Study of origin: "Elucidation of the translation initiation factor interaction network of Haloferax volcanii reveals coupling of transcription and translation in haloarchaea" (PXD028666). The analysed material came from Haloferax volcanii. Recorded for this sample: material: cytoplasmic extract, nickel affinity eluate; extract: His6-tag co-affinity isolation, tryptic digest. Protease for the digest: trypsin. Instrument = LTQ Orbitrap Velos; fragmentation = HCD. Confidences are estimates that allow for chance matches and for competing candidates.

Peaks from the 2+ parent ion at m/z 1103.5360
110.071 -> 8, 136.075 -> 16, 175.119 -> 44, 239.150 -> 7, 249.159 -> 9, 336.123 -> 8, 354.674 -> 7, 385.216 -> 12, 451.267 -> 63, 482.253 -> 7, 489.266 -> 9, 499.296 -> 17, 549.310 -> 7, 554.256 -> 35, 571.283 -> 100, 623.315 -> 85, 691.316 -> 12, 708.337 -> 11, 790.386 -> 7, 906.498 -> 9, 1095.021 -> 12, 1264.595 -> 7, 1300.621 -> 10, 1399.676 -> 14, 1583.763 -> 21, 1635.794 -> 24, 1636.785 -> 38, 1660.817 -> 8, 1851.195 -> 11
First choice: RVEADHVVAAAWYDGDYLR (99%)
Formula: C99H144N28O30 | Theoretical neutral mass: 2205.0603 Da | Error: -1.3 ppm | Order not fixed by the main ion series: R1-E3, A4-D5, V8-A9, A10-D14, G15-D16, Y17-L18
Marked peaks: 175.12 is y1 | 451.27 is y3 | 623.32 is y5 | 1399.68 is y12 | 1635.79 is y14 | 385.22 is b3 | 571.28 is b5 | 708.34 is b6 | 489.27 is b9²⁺ | 1583.76 is b14 | 239.15 is b2-NH3 | 554.26 is b5-NH3 | 691.32 is b6-NH3 | 790.39 is b7-NH3 | 1095.02 is prec-NH3²⁺ | 110.07 is immonium H | 136.08 is immonium Y | 1636.79 is y14 isotope